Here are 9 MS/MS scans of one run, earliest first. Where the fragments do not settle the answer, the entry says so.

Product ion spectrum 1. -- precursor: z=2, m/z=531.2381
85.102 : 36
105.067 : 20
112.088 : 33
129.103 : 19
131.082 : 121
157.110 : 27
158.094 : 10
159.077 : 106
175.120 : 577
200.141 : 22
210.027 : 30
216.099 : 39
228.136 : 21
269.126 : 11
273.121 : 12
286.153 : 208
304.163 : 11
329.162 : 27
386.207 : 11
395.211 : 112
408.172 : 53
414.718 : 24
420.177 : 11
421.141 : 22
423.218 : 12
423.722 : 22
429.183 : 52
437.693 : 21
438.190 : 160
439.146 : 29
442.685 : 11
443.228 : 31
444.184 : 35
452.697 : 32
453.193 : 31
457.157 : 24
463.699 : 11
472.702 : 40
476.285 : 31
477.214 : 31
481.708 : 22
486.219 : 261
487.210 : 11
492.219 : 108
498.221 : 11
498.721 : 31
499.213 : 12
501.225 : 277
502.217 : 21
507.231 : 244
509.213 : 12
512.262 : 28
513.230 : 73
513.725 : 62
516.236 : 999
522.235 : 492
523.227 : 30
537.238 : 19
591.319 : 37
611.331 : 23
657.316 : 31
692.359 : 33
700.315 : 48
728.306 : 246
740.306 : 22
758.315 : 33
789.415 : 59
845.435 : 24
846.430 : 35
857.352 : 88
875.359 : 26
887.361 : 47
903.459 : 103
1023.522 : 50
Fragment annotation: 175.120 y1; 304.163 y2; 512.262 y4; 611.331 y5; 438.190 y7^2; 481.708 y8^2; 758.315 b7; 887.361 b8; 444.184 b8^2; 157.110 y1-18; 158.094 y1-17; 286.153 y2-18; 857.352 y7-18; 429.183 y7-18^2; 472.702 y8-18^2; 740.306 b7-18; 522.235 prec-18^2; 112.088 immonium R-17
Call: VSPEVAHER with a calcium ion in place of two protons (+37.947 Da) (unlocalised)
Certainty: 90%
Observed mass: 1060.462 Da

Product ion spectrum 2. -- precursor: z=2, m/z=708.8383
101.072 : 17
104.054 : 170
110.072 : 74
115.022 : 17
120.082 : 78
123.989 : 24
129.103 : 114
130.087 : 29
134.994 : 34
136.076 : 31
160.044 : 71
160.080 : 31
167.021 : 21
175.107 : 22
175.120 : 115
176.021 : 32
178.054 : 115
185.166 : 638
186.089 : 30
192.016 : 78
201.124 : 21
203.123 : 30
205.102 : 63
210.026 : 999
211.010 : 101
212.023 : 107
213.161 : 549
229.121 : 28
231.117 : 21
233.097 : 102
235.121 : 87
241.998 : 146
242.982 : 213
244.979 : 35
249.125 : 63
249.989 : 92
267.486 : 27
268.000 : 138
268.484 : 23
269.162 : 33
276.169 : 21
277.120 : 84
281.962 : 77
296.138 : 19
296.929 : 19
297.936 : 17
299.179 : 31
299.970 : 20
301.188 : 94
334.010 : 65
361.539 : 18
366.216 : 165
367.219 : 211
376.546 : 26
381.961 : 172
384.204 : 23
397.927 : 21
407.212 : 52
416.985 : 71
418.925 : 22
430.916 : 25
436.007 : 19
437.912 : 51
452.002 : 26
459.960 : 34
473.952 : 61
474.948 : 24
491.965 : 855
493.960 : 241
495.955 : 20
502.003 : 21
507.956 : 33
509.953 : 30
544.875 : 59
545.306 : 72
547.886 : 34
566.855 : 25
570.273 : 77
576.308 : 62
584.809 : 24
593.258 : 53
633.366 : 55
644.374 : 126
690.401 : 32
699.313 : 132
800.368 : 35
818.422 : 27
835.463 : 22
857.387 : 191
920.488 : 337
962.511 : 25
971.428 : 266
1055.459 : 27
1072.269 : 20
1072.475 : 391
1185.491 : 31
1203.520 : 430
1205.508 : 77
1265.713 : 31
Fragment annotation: 175.120 y1; 276.169 y2; 407.212 y3; 570.273 y4; 699.313 y5; 800.368 y6; 857.387 y7; 971.428 y8; 1072.475 y9; 1203.520 y10; 213.161 b2; 1055.459 y9-17; 1185.491 y10-18; 593.258 y10-18^2; 185.166 a2; 104.054 immonium M; 136.076 immonium Y
Call: IVMTNGTEYMTR picked at isotope +1
Certainty: 99%
Elemental formula: C59H98N16O20S2
Share of listed intensity explained: 32%
Observed mass: 1415.662 Da (M+1 peak)

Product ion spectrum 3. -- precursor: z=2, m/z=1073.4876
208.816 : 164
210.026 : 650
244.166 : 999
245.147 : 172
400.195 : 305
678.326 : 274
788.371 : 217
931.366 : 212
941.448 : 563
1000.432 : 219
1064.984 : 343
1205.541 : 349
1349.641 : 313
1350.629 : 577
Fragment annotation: 678.326 y6; 400.195 b4; 941.448 b10; 1205.541 b12
Call: RGADQIGGADYTFDC[+57.0215]TGNVK picked at isotope +1
Certainty: 60%
Observed mass: 2144.961 Da (M+1 peak)

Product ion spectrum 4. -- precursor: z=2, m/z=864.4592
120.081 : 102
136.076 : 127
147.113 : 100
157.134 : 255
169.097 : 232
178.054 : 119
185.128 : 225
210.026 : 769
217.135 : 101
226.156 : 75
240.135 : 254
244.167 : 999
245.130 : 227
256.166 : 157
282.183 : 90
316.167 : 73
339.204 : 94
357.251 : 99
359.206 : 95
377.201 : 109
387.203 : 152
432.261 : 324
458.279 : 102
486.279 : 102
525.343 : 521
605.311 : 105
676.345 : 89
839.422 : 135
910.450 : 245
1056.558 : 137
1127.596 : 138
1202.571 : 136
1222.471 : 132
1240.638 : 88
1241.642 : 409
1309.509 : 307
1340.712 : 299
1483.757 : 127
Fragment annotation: 147.113 y1; 244.167 y2; 357.251 y3; 525.343 y5; 1240.638 y12; 245.130 b2; 316.167 b3; 387.203 b4; 486.279 b5; 226.156 y2-18; 217.135 a2; 458.279 a5; 240.135 internal PAA; 282.183 internal PAL; 339.204 internal PAAV; 120.081 immonium F; 1241.642 y12 13C
Call: FPAAVNAAC[+57.0215]GIEPALPK picked at isotope +2
Certainty: 95%
Elemental formula: C78H124N20O22S
Share of listed intensity explained: 46%
Observed mass: 1726.904 Da (M+2 peak)

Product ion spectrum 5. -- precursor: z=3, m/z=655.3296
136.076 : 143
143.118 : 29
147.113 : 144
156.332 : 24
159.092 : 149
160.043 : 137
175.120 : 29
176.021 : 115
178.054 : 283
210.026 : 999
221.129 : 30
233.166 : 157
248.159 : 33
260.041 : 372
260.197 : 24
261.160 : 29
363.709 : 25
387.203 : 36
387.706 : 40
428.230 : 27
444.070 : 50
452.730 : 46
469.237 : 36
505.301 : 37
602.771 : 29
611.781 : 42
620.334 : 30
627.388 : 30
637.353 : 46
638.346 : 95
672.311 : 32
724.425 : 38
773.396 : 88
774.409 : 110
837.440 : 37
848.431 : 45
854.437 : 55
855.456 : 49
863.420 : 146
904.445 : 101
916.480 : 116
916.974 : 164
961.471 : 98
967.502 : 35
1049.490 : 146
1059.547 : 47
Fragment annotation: 147.113 y1; 260.197 y2; 904.445 y8; 452.730 y8^2; 961.471 y9; 916.480 y17^2; 855.456 b8; 428.230 b8^2; 1059.547 b10; 837.440 b8-18; 916.974 y17^2 13C
Call: MGAQRPLTFGPDEMTALK picked at isotope +1
Certainty: 90%
Elemental formula: C85H139N23O26S2
Share of listed intensity explained: 19%
Observed mass: 1962.967 Da (M+1 peak)

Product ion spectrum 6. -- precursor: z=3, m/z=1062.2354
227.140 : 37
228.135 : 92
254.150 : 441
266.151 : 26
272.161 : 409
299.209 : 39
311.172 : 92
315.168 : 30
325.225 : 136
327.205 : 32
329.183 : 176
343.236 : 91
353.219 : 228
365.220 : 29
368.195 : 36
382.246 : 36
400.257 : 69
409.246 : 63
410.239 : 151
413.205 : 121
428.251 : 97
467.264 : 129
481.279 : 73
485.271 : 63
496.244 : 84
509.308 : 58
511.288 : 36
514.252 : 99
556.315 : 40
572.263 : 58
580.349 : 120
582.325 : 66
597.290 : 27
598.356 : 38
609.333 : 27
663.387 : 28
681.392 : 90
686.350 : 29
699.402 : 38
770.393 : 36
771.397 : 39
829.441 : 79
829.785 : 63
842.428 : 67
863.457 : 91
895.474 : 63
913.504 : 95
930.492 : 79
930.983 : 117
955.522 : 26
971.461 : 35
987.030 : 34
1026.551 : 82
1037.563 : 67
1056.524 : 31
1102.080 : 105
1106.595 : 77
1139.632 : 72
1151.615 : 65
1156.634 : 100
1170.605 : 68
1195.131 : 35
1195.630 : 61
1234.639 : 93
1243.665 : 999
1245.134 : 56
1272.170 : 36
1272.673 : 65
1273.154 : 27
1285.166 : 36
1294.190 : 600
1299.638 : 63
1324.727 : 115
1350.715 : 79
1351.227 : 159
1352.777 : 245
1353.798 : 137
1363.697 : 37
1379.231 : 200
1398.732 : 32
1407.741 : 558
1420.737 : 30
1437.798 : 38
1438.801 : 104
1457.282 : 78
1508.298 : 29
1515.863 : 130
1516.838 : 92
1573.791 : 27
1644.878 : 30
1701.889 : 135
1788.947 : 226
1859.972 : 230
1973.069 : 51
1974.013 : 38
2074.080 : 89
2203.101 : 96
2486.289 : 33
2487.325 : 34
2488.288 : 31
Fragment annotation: none made
Call: unidentified
Observed mass: 3183.684 Da

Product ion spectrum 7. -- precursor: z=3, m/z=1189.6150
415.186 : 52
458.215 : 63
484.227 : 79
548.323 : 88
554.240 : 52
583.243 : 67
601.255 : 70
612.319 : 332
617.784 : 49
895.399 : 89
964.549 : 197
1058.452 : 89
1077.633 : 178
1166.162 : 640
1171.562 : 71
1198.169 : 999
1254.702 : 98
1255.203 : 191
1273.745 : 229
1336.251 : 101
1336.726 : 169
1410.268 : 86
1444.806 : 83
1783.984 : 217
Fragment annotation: 964.549 y10; 1077.633 y11; 1273.745 y13; 1444.806 y15; 1783.984 y18; 1198.169 y24^2; 1254.702 y25^2; 1336.251 y26^2; 415.186 b4; 601.255 b6; 895.399 b8; 1058.452 b9; 1166.162 y24-64^2; 583.243 b6-18; 484.227 internal PPM[+15.9949]AA; 612.319 internal PPM[+15.9949]AAK; 1255.203 y25^2 13C
Call: LGEDADFFYLPPM[+15.9949]AAKPELGNPVLGGGTLFTIAK picked at isotope +1
Certainty: 85%
Elemental formula: C166H253N37O48S
Share of listed intensity explained: 87%
Observed mass: 3565.823 Da (M+1 peak)

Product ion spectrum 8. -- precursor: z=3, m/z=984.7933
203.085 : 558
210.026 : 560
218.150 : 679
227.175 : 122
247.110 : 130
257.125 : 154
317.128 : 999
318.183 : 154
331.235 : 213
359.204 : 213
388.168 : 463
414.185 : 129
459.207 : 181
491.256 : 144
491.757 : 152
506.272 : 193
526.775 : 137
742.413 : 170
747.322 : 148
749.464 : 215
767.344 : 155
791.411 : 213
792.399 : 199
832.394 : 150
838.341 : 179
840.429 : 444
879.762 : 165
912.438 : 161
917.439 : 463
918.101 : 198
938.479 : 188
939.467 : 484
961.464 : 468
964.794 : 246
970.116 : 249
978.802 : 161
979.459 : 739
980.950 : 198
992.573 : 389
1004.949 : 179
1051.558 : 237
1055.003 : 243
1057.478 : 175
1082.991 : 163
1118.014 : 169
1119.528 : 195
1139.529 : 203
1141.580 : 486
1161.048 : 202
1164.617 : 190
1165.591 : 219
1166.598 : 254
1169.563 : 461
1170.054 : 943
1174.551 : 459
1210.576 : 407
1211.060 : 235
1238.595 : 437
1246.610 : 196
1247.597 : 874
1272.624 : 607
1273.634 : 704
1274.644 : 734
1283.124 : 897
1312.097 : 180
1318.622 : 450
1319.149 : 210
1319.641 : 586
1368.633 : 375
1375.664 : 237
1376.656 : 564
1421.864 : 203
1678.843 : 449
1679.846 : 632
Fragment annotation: 218.150 y2; 331.235 y3; 749.464 y7; 992.573 y9; 1164.617 y11; 939.467 y17^2; 1169.563 y21^2; 1247.597 y23^2; 1283.124 y24^2; 1318.622 y25^2; 1375.664 y26^2; 917.439 y26^3; 203.085 b2; 317.128 b3; 388.168 b4; 459.207 b5; 1161.048 y21-17^2; 1210.576 y22-17^2; 1238.595 y23-18^2; 1057.478 b11-18; 978.802 prec-18^3; 257.125 internal NAA
Call: AMNAAGVTEVMYEGVNIGDKDFSALIAK plus a calcium ion in place of two protons (+37.947 Da), site not determined
Certainty: 40%
Observed mass: 2951.358 Da

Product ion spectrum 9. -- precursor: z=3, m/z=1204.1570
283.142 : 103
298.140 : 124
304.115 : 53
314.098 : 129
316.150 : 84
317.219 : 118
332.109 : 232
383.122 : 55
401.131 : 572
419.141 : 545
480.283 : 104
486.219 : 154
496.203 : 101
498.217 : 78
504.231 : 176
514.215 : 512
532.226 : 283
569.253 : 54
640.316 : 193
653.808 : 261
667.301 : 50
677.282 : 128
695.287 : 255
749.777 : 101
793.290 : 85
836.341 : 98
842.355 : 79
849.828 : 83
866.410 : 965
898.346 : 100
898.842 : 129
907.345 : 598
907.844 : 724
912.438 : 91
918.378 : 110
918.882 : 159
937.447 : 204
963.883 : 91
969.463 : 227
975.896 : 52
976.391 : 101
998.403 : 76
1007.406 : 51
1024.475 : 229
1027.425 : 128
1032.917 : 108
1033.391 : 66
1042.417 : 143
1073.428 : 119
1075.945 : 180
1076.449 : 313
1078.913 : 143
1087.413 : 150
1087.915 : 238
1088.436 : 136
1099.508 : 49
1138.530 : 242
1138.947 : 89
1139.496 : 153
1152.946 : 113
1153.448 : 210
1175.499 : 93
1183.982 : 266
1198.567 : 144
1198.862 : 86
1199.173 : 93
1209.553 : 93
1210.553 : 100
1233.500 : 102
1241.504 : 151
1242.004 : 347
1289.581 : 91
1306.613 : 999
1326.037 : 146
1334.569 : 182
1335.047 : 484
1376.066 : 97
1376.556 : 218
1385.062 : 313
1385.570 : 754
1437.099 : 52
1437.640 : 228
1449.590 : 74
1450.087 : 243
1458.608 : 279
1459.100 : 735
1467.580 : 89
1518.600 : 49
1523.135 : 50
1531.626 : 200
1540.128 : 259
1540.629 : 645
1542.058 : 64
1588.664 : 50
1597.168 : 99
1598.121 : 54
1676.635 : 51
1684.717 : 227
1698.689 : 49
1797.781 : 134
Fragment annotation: none made
Call: unknown
Observed mass: 3609.449 Da

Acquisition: The proteins underwent trypsin digestion. Mass spectrometer: Q Exactive.